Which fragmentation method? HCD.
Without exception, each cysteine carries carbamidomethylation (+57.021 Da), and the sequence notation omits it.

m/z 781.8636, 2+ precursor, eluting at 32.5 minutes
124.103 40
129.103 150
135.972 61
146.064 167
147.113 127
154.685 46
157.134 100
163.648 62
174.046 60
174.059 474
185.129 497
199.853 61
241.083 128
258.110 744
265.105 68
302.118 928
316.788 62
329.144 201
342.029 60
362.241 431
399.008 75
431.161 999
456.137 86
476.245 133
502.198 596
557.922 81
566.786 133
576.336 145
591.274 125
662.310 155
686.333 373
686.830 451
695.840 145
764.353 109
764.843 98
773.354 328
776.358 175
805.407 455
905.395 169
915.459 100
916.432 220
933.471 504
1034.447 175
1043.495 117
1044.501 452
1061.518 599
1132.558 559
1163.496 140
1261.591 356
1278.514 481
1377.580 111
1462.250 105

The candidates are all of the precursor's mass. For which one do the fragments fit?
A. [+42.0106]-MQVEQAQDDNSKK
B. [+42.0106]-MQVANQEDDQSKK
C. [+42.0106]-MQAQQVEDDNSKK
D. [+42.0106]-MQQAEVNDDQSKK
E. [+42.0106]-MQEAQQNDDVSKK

E - [+42.0106]-MQEAQQNDDVSKK. The matched b and y ions number 5 for A, 5 for B, 5 for C, 6 for D and 13 for E.

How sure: 99%
Peaks accounted for: 129.103 (y1-H2O); 146.064 (a1); 147.113 (y1); 174.059 (b1); 258.110 (QE internal); 302.118 (b2); 329.144 (QEA internal); 362.241 (y3); 431.161 (b3); 502.198 (b4); 566.786 (y10²⁺); 576.336 (y5); 686.333 (y12-H2O²⁺); 686.830 (y12-NH3²⁺); 773.354 (precursor-NH3²⁺); 805.407 (y7); 915.459 (y8-H2O); 916.432 (y8-NH3); 933.471 (y8); 1044.501 (y9-NH3); 1061.518 (y9); 1132.558 (y10); 1261.591 (y11)